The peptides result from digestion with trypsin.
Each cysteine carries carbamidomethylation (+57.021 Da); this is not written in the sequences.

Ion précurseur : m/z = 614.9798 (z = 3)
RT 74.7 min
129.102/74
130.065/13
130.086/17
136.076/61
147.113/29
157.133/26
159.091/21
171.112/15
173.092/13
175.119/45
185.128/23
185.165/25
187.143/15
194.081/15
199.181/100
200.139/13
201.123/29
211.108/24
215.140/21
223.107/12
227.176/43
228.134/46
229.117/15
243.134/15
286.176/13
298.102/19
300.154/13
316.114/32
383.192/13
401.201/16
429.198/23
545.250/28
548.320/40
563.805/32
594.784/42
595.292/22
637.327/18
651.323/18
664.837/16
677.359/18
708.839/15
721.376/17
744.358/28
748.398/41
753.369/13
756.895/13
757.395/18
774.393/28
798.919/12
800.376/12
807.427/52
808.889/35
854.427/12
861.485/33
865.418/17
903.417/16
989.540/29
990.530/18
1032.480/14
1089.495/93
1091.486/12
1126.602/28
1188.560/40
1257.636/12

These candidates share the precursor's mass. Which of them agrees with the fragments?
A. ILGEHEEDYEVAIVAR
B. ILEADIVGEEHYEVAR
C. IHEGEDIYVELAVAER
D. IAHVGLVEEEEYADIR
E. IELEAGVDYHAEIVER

Answer: B, ILEADIVGEEHYEVAR. Count the b and y ions that match: 4 for A, 15 for B, 2 for C, 4 for D and 4 for E.

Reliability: 99%
Annotation:
  175.119 y1
  637.327 y5
  774.393 y6
  903.417 y7
  1032.480 y8
  1089.495 y9
  545.250 y9^2+
  1188.560 y10
  594.784 y10^2+
  651.323 y11^2+
  708.839 y12^2+
  744.358 y13^2+
  808.889 y14^2+
  865.418 y15^2+
  227.176 b2
  800.376 y14-NH3^2+
  199.181 a2
  298.102 int(EAD-H2O)
  300.154 int(ADI)
  316.114 int(EAD)
  429.198 int(LEAD)
  136.076 Imm-Y